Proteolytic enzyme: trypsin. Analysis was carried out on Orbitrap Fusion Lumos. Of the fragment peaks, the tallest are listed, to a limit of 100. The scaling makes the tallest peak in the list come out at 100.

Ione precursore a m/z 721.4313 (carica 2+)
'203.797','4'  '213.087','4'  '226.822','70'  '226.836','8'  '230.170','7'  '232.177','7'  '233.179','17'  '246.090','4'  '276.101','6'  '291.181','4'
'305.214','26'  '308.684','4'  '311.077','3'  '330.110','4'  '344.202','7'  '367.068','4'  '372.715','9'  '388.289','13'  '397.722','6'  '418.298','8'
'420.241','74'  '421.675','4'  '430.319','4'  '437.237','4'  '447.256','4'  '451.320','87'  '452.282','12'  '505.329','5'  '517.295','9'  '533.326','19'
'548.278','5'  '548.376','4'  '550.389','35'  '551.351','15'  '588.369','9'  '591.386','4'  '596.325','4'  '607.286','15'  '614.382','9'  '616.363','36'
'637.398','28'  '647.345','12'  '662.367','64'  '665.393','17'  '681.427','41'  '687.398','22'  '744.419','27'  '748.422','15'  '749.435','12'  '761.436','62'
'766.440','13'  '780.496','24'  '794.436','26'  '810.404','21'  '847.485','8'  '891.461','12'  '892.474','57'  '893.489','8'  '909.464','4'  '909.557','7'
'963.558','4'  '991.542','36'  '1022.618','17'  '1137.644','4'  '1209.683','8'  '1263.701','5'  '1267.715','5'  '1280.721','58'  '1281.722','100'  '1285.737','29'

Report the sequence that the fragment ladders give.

A neutral mass of 1440.848 Da follows from the precursor at m/z 721.4313 with charge 2+.

The y series goes from the C-terminus, and its starting value is water plus a proton (19.018):
y1 451.320: +432.302 = K(+304.21)
y2 550.389: +99.069 = V
y3 681.427: +131.038 = M
y4 780.496: +99.069 = V
y6 1022.618: +242.122 = a gap that may be E + L/I (this step gives no order)
Remaining mass between the last y ion and MH+: 419.24 = possibly D, after taking off the terminal +304.21

Reading the b ions from the N-terminus, with a proton (1.007) as the start:
b1 420.241: +419.234 = possibly D, after taking off the terminal +304.21
b2 533.326: +113.085 = L/I
b3 662.367: +129.041 = E
b4 761.436: +99.069 = V
b5 892.474: +131.038 = M
b6 991.542: +99.068 = V
Remainder from the last b ion to MH+ minus water: 432.30 = K(+304.21)

Result: <419.234>LEVMVK[TMTpro], incomplete where a mass is shown. L = Leu or Ile.

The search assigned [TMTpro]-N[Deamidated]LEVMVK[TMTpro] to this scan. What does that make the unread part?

419.234 Da is [TMTpro]-N[Deamidated], whose residues add up to 419.234.
The peptide's calculated mass is 1440.851 Da.

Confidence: secure, 99%
What each peak is:
mz,ion
305.214,whole tag
420.241,b1
451.320,y1
505.329,a2
533.326,b2
550.389,y2
662.367,b3
681.427,y3
761.436,b4
780.496,y4
892.474,b5
991.542,b6
1022.618,y6